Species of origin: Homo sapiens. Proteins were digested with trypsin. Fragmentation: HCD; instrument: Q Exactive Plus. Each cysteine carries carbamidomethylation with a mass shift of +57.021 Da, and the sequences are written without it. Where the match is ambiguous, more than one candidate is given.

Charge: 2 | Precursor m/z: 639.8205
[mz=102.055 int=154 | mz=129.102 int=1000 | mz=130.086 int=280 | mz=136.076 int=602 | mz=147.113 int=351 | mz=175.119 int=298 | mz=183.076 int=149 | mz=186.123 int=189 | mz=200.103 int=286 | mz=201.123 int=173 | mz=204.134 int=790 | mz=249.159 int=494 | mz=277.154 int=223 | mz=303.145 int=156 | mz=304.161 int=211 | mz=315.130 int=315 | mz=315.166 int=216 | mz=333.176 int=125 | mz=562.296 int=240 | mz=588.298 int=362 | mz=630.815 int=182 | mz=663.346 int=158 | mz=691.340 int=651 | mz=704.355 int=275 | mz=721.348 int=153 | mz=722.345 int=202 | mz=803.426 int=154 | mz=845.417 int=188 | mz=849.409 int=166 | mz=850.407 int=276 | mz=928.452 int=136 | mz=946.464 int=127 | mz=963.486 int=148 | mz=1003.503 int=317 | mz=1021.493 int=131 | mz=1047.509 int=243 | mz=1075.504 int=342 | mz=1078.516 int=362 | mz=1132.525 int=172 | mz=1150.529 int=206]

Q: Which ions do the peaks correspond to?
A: 102.055 imm(E), 129.102 y1-H2O+, 130.086 y1-NH3+, 136.076 imm(Y), 147.113 y1+, 186.123 y2-H2O+, 204.134 y2+, 303.145 b2-NH3+, 315.166 y3-H2O+, 333.176 y3+, 562.296 b4+, 588.298 y6+, 630.815 precursor-H2O++, 663.346 a5+, 691.340 b5+, 845.417 b7+, 928.452 b8-H2O+, 946.464 b8+, 1047.509 a9+, 1075.504 b9+, 1132.525 b10+

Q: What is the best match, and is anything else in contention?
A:
  YRLEEPGTEGK | 99%

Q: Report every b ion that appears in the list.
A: b4, b5, b7, b8, b9 and b10.

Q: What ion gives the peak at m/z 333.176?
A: The ion y3+ accounts for m/z 333.176: the last 3 residues (EGK), charge 1+.

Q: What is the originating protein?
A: Protein KIBRA (WWC1, Q8IX03), residues 589 to 599.

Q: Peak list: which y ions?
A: y1, y2, y3 and y6.